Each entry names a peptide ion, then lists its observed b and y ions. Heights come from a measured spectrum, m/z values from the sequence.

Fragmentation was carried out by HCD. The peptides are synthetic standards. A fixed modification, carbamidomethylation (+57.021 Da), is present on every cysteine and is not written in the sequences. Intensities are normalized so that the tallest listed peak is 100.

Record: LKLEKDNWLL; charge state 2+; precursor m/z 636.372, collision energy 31
132.1019 17 <y1>
242.1863 67 <b2>
245.1860 39 <y2>
355.2704 25 <b3>
431.2653 2 <y3>
484.3130 19 <b4>
514.2822 47 <b8 2+>
570.8242 40 <b9 2+>
579.8295 29 <y9 2+>
612.4079 7 <b5>
727.4349 6 <b6>
788.4301 20 <y6>
841.4778 19 <b7>
917.4727 33 <y7>
1027.5571 82 <b8>
1030.5568 100 <y8>
1140.6411 16 <b9>
1158.6517 5 <y9>

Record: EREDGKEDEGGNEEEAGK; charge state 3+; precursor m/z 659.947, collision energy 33
147.1128 16 <y1>
204.1343 41 <y2>
275.1714 38 <y3>
286.1510 9 <b2>
358.1721 5 <b6 2+>
404.2140 15 <y4>
415.1936 3 <b3>
422.6934 21 <b7 2+>
480.2069 100 <b8 2+>
530.2205 39 <b4>
533.2566 14 <y5>
544.7281 17 <b9 2+>
567.7309 3 <y11 2+>
573.2389 5 <b10 2+>
587.2420 25 <b5>
601.7496 4 <b11 2+>
632.2522 4 <y12 2+>
658.7711 6 <b12 2+>
662.2991 12 <y6>
715.3369 26 <b6>
723.2924 12 <b13 2+>
724.8104 13 <y14 2+>
776.3421 10 <y7>
782.3239 3 <y15 2+>
787.8137 20 <b14 2+>
833.3635 14 <y8>
844.3795 13 <b7>
852.3350 16 <b15 2+>
887.8536 9 <b16 2+>
890.3850 59 <y9>
916.3643 8 <b17 2+>
959.4065 11 <b8>
1019.4276 49 <y10>
1134.4546 22 <y11>

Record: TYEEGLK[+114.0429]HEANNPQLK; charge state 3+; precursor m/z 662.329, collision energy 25
147.1128 2 <y1>
260.1969 1 <y2>
265.1183 26 <b2>
394.1609 7 <b3>
485.3082 6 <y4>
523.2035 2 <b4>
525.7700 4 <y9 2+>
536.7565 1 <b8 2+>
599.3511 2 <y5>
601.2778 2 <b9 2+>
636.7964 1 <b10 2+>
646.8389 6 <y10 2+>
703.3810 2 <y11 2+>
713.3940 3 <y6>
731.8917 24 <y12 2+>
750.8393 1 <b12 2+>
784.4312 5 <y7>
796.4130 29 <y13 2+>
860.9343 100 <y14 2+>
863.3950 1 <b14 2+>
913.4738 3 <y8>
942.4659 8 <y15 2+>
1050.5327 3 <y9>

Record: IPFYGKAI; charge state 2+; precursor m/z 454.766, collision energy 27
132.1019 4 <y1>
203.1390 3 <y2>
211.1441 7 <b2>
331.2340 2 <y3>
349.6972 1 <y6 2+>
358.2125 2 <b3>
388.2554 7 <y4>
389.2183 2 <b7 2+>
398.2236 100 <y7 2+>
551.3188 18 <y5>
698.3872 17 <y6>
706.3923 1 <b6>
777.4294 2 <b7>
795.4399 17 <y7>

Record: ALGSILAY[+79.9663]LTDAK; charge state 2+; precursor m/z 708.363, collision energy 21
147.1128 3 <y1>
185.1284 12 <b2>
218.1499 8 <y2>
242.1499 5 <b3>
329.1819 18 <b4>
333.1768 11 <y3>
434.2245 7 <y4>
442.2660 34 <b5>
487.7334 3 <y8 2+>
544.2754 2 <y9 2+>
547.3086 8 <y5>
555.3501 20 <b6>
587.7914 2 <y10 2+>
616.3021 20 <y11 2+>
626.3872 11 <b7>
672.8442 6 <y12 2+>
790.3383 33 <y6>
861.3754 66 <y7>
869.4169 5 <b8>
974.4594 100 <y8>
982.5009 5 <b9>
1083.5486 6 <b10>
1087.5435 20 <y9>
1174.5756 6 <y10>
1198.5756 5 <b11>
1231.5970 20 <y11>
1269.6127 2 <b12>

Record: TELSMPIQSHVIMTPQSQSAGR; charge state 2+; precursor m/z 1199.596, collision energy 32
175.1190 12 <y1>
231.0975 19 <b2>
344.1816 11 <b3>
390.2096 8 <y4>
431.2137 16 <b4>
562.2542 6 <b5>
605.3002 7 <y6>
733.3588 7 <y7>
830.4115 75 <y8>
918.9729 100 <y17 2+>
931.4592 48 <y9>
984.4931 17 <y18 2+>
1028.0092 12 <y19 2+>
1062.4996 53 <y10>
1084.5511 9 <y20 2+>
1124.5405 18 <b10>
1175.5837 79 <y11>
1223.6089 19 <b11>
1274.6521 40 <y12>
1336.6930 18 <b12>
1411.7111 30 <y13>
1467.7334 8 <b13>
1498.7430 36 <y14>
1568.7811 11 <b14>
1626.8016 23 <y15>
1739.8857 7 <y16>
1836.9385 42 <y17>

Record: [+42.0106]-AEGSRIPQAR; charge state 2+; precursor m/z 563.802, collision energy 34
175.1190 74 <y1>
243.0975 19 <b2>
246.1561 9 <y2>
300.1190 16 <b3>
387.1510 7 <b4>
414.2459 4 <y7 2+>
442.7567 99 <y8 2+>
471.2674 100 <y4>
507.2780 5 <y9 2+>
543.2521 26 <b5>
584.3515 34 <y5>
656.3362 31 <b6>
881.4476 16 <b8>
952.4847 25 <b9>

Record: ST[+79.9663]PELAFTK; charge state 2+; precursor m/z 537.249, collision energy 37
147.1128 77 <y1>
248.1605 77 <y2>
269.0533 33 <b2>
395.2289 62 <y3>
403.2263 84 <y7 2+>
466.2660 59 <y4>
579.3501 83 <y5>
708.3926 100 <y6>
805.4454 84 <y7>